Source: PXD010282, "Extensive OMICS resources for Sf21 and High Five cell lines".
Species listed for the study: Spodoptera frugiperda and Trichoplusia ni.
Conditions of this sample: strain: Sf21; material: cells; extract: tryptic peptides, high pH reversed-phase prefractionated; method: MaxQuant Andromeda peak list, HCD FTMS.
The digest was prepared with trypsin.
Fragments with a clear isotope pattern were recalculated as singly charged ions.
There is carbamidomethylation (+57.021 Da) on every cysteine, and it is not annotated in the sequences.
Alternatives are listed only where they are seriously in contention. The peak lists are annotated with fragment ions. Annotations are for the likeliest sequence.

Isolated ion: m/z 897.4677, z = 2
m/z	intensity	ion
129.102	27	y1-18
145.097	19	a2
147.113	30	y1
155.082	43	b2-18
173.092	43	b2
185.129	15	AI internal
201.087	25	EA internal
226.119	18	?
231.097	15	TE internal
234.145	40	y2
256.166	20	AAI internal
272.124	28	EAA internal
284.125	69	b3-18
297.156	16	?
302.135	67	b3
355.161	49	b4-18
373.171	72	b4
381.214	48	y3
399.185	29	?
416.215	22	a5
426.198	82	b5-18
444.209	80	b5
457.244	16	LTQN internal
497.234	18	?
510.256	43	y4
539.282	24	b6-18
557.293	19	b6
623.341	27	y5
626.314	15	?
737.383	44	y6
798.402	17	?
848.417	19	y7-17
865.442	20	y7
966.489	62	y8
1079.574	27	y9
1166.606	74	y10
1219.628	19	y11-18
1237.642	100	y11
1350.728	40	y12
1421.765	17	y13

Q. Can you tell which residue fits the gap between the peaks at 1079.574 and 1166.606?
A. The gap amounts to 87.032; the matching residue is serine (S) at residue mass 87.032.

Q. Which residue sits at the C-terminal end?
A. K, that is, lysine.

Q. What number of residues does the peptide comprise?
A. Its length is 17 residues.

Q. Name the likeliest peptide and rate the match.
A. ATEAAIASLTQNLEFSK
Certainty: confident, 99%
Could also be: none